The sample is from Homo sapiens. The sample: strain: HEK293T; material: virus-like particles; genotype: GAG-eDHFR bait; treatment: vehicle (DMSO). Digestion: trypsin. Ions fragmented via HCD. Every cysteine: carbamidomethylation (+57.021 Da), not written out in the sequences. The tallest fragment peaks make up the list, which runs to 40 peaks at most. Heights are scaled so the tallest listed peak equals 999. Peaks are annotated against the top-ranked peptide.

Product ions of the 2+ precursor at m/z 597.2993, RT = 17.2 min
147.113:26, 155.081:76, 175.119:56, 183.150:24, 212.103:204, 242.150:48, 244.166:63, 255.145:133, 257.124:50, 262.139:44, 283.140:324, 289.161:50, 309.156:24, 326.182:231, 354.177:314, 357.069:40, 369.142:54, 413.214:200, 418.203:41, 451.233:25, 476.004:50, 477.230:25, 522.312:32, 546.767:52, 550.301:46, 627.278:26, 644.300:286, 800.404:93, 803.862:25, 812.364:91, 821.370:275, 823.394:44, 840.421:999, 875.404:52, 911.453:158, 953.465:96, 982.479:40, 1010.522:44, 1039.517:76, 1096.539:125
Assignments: {"175.119": "y_1", "289.161": "y_3", "418.203": "y_4", "644.300": "y_6", "840.421": "y_8", "911.453": "y_9", "1039.517": "y_11", "1096.539": "y_12", "155.081": "b_2", "212.103": "b_3", "283.140": "b_4", "354.177": "b_5", "451.233": "b_6", "550.301": "b_7", "627.278": "y_6-NH3", "823.394": "y_8-NH3", "255.145": "a_4", "326.182": "a_5", "257.124": "internal GGAA"}
Candidate: PGGAAPVPEEGGR
Confidence in the match: confident, 99%
Next best: -
Mods: none; Monoisotopic mass: 1192.5836 Da; Error: +0.3 ppm; Cleavages seen: 10 of 12; Species: Homo sapiens